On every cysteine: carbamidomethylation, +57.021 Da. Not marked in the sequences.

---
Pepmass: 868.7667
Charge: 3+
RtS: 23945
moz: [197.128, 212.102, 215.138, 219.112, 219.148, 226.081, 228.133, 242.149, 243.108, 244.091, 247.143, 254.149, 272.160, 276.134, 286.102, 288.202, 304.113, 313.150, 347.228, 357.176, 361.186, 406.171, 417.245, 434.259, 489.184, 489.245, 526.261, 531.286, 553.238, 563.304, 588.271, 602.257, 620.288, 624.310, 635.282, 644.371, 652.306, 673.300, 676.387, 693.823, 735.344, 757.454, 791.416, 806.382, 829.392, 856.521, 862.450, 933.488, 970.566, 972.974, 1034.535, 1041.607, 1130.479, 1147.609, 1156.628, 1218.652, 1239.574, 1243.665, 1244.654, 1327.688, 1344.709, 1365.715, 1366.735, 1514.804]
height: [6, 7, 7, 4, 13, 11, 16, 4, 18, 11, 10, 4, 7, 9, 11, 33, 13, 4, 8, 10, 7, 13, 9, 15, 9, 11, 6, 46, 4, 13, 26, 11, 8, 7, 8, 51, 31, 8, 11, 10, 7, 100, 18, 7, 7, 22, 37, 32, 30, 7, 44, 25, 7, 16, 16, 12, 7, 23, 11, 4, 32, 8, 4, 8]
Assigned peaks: {"288.20": "y2", "417.25": "y3", "531.29": "y4", "644.37": "y5", "757.45": "y6", "856.52": "y7", "970.57": "y8", "1041.61": "y9", "1156.63": "y10", "1243.67": "y11", "1344.71": "y12", "1514.80": "y14", "228.13": "b2", "357.18": "b3", "602.26": "b5", "673.30": "b6", "1327.69": "y12-NH3", "197.13": "internal IT-H2O", "215.14": "internal IT", "226.08": "internal NE-H2O", "242.15": "internal AGI", "244.09": "internal NE", "254.15": "internal GIT-H2O", "272.16": "internal GIT", "286.10": "internal TSD-H2O", "304.11": "internal TSD"}
Best hit: INENMACSVAGITSDANVLINELR (confidence 99%)
PTMs: only the fixed ones
Error: +3.8 ppm
Matched intensity: 52%
Backbone bonds with an ion: 16 of 23
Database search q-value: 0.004
Probably mixed in: FVNQYPNTFQFALTAADIESSLK, 3+, precursor 868.77. Ions: b2 247.14, y3 347.23, b3 361.19, y4 434.26, b4 489.25, y5 563.30, b5 652.31, y6 676.39, y7 791.42, y8 862.45, y9 933.49, y10 1034.54, y12 1218.65, b10 1239.57, y13 1365.72

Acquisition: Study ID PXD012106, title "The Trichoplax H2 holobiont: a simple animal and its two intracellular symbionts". Source organism: Trichoplax sp. H2. Sample details: material: whole animals. The digestion used trypsin. Acquired on Q Exactive with HCD.